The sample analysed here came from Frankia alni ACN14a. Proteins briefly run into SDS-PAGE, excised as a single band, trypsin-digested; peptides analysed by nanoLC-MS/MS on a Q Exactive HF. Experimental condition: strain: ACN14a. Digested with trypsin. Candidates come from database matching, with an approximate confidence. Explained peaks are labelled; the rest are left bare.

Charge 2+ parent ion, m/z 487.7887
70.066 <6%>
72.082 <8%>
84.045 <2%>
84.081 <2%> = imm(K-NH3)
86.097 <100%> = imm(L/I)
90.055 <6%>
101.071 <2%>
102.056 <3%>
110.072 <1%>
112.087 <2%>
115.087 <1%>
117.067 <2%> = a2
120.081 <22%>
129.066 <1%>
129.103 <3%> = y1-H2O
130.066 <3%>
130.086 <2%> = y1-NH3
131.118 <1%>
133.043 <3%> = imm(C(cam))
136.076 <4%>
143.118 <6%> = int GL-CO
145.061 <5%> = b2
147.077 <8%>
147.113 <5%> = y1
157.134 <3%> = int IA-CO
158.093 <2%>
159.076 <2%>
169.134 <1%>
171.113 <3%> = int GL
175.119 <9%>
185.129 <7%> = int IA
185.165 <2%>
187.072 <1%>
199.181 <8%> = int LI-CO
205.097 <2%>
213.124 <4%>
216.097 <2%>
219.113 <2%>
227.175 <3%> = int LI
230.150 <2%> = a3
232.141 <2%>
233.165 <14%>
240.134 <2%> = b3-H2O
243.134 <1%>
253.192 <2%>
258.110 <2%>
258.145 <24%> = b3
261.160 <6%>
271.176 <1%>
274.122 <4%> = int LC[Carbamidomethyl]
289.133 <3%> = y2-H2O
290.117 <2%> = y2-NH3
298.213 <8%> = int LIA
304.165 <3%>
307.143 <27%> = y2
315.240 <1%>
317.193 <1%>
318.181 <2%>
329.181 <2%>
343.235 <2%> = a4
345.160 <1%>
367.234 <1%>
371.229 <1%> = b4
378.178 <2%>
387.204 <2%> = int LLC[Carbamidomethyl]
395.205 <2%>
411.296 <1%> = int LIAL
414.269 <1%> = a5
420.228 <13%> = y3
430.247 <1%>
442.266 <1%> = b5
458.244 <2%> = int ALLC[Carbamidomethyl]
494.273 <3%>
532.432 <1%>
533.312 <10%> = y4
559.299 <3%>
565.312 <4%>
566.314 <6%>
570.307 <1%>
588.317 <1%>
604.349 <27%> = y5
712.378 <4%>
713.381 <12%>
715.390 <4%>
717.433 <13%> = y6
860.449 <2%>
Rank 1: SGLIALLC[Carbamidomethyl]K, probability 99%
Elemental formula: C43H79N11O12S; Theoretical neutral mass: 973.5630 Da; Precursor error: -0.2 ppm; Intensity explained: 62%; Protein: Acyl-CoA dehydrogenase (FRAAL3416, Q0RK98); Protein positions: 165-173; Protein's organism: Frankia alni; Measured neutral mass: 973.563 Da; Residues the ladder does not order: S1-G2